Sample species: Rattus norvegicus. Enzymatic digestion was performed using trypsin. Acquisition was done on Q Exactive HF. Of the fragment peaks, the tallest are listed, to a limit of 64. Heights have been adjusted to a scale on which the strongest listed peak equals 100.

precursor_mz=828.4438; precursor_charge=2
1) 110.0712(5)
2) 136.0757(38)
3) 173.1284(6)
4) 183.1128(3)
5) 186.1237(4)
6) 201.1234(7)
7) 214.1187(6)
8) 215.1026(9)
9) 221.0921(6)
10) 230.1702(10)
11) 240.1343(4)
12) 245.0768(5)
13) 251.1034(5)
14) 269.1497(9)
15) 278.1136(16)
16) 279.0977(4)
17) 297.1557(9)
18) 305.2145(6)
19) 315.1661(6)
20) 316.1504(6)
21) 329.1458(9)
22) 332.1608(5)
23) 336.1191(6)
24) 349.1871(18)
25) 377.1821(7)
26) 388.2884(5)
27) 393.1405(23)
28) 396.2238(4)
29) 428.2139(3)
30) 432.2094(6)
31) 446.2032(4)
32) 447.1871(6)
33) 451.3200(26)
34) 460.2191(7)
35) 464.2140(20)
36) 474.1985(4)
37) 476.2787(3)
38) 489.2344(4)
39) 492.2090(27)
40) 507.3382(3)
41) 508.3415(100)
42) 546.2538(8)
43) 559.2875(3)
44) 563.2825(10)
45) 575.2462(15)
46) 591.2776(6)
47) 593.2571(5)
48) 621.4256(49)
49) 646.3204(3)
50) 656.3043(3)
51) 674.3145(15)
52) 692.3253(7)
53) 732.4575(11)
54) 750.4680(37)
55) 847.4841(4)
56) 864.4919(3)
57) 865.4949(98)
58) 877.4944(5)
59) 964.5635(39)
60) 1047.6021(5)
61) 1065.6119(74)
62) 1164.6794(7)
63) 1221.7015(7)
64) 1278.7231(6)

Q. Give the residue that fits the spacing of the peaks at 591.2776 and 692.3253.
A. The spacing of 101.0477 matches threonine (T), whose residue mass is 101.0477.

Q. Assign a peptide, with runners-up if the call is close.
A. VDYGGVTVDELGK(+304.21)
Chance of being right: 99%

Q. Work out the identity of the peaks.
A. 508.3415 (y2), 865.4949 (y5), 1065.6119 (y7), 621.4256 (y3), 964.5635 (y6), 136.0757 (imm. Y), 750.4680 (y4), 492.2090 (b5), 451.3200 (y1), 393.1405 (internal-DYGG), 464.2140 (a5), 278.1136 (internal-YGG), 674.3145 (b7-18), 732.4575 (y4-18), 563.2825 (a6), 215.1026 (b2), 377.1821 (internal-YGGV), 201.1234 (internal-VT), 692.3253 (b7), 1221.7015 (y9), 1164.6794 (y8), 221.0921 (internal-YG), 1278.7231 (y10), 316.1504 (internal-TVD), 591.2776 (b6), 305.2145 (intact tag), 214.1187 (internal-GGV), 315.1661 (internal-GGVT), 336.1191 (internal-DYG), 173.1284 (internal-VT-28), 1047.6021 (y7-18), 251.1034 (internal-DY-28), 245.0768 (internal-DE), 474.1985 (b5-18), 847.4841 (y5-18), 279.0977 (internal-DY), 183.1128 (internal-VT-18)

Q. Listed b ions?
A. b2, b5, b6 and b7.